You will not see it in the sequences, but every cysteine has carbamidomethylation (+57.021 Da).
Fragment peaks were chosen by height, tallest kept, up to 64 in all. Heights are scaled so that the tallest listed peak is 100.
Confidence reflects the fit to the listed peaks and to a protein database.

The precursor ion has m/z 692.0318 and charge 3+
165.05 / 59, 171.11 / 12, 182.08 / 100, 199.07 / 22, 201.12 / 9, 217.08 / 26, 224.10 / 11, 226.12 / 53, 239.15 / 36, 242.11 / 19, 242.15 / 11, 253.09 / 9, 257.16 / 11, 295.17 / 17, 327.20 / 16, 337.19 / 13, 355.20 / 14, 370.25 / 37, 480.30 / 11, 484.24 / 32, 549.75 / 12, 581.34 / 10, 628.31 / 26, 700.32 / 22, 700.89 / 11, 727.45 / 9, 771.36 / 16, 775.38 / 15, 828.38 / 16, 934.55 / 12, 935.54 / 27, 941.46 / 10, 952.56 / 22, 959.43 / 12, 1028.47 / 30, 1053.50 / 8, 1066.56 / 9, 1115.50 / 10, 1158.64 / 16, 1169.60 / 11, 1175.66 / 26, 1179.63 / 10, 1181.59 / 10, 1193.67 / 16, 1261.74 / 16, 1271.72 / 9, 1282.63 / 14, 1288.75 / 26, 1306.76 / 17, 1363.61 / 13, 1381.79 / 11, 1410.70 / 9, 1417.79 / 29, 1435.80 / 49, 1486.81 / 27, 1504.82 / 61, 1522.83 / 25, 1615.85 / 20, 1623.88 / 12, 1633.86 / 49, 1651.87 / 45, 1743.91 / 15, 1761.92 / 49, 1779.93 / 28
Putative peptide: QKIQTKPQPGSIESEAGIY (confidence 0.99)
Modifications: none; Calculated monoisotopic mass: 2073.0742 Da; Error: -0.3 ppm; Explained intensity: 67%; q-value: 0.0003; From protein: Pleiotropic regulator 1 (plrg-1, G5EEL2); Residues: 428-446; Residues the ladder does not order: Q1-K2, Q4-K6, P7-Q8, P9-S11, A16-G17
Peak identities: {"int(GI)": 171.11, "y1": 182.08, "int(ES-H2O)": 199.07, "int(SI)": 201.12, "int(ES)": 217.08, "int(PGS-H2O)": 224.10, "int(PQ)": 226.12, "b2-H2O": 239.15, "int(PGS)": 242.11, "int(IQ)": 242.15, "b2": 257.16, "y2": 295.17, "int(TKP)": 327.20, "int(PGSI)": 355.20, "b3": 370.25, "b4-H2O": 480.30, "int(PGSIE)": 484.24, "b5-H2O": 581.34, "b6": 727.45, "b8-H2O": 934.55, "b8-NH3": 935.54, "b8": 952.56, "b11-H2O": 1175.66, "b11": 1193.67, "b12-H2O": 1288.75, "b12": 1306.76, "b13-H2O": 1417.79, "b13": 1435.80, "b14-H2O": 1504.82, "b14": 1522.83, "a15": 1623.88, "b15-H2O": 1633.86, "b15": 1651.87, "b17-H2O": 1761.92, "b17": 1779.93}

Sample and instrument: Sample source (organism): Caenorhabditis elegans. Protease: chymotrypsin.